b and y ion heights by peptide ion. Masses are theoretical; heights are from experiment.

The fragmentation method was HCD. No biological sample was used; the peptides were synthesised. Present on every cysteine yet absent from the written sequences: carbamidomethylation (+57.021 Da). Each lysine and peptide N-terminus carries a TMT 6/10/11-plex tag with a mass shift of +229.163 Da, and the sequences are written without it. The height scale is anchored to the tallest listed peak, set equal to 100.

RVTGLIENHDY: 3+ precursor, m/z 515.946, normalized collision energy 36
182.081	5	y1
193.639	2	b1^2+
297.108	4	y2
322.208	3	b4^2+
378.750	9	b5^2+
434.167	3	y3
435.292	15	b6^2+
499.813	55	b7^2+
548.210	1	y4
556.835	100	b8^2+
625.364	1	b9^2+
643.409	3	b4
677.253	2	y5
682.878	1	b10^2+
756.493	11	b5
790.337	1	y6
869.577	4	b6
998.620	11	b7
1112.662	7	b8

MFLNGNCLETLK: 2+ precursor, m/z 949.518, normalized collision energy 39
361.211	100	b1
376.276	87	y1
489.360	34	y2
508.279	92	b2
590.407	48	y3
621.363	43	b3
719.450	26	y4
735.406	34	b4
792.428	13	b5
832.534	14	y5
906.471	18	b6
992.565	12	y6
1066.501	16	b7
1106.608	6	y7
1163.629	16	y8
1179.585	11	b8
1277.672	15	y9
1308.628	17	b9
1390.756	9	y10
1409.675	9	b10
1522.760	3	b11
1537.825	6	y11

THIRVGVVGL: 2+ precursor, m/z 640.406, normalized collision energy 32
132.102	10	y1
189.123	26	y2
288.192	19	y3
331.218	59	b1
418.769	11	b5^2+
447.280	13	b6^2+
468.277	27	b2
475.301	10	y9^2+
496.814	69	b7^2+
543.350	4	y6
546.348	100	b8^2+
574.859	71	b9^2+
581.361	20	b3
699.451	26	y7
737.462	4	b4
812.535	29	y8
949.594	51	y9
992.620	14	b7
1091.689	7	b8

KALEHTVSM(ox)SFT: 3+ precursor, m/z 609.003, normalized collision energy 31
120.066	10	y1
267.134	24	y2
386.278	2	b3^2+
450.800	10	b4^2+
519.329	41	b5^2+
569.853	65	b6^2+
588.233	2	y5
619.387	100	b7^2+
662.903	47	b8^2+
736.421	33	b9^2+
779.937	53	b10^2+
853.471	4	b11^2+
900.592	4	b4

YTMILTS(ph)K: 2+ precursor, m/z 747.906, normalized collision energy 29
376.276	100	y1
393.234	48	b1
494.281	31	b2
625.322	41	b3
738.406	69	b4
757.406	14	y4
851.490	55	b5
952.538	14	b6

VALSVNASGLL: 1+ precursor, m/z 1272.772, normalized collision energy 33
329.239	46	b1
400.276	71	b2
513.360	76	b3
574.320	1	y6
600.392	100	b4
699.460	54	b5
813.503	76	b6
884.540	55	b7
944.541	2	y10
971.572	35	b8
1028.594	35	b9
1141.678	30	b10

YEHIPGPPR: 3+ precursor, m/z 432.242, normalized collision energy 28
175.119	1	y1
185.116	2	y3^2+
262.153	54	y5^2+
318.695	1	y6^2+
330.171	65	b3^2+
369.224	7	y3
386.713	6	b4^2+
393.234	2	b1
426.246	13	y4
522.276	22	b2
523.299	100	y5
659.335	51	b3
772.419	6	b4

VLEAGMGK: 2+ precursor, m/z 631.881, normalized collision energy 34
329.239	100	b1
376.276	30	y1
433.297	35	y2
442.323	35	b2
564.338	15	y3
571.365	65	b3
621.359	55	y4
642.402	25	b4
692.396	60	y5
699.424	20	b5
821.439	50	y6
830.464	15	b6
887.486	10	b7
934.523	90	y7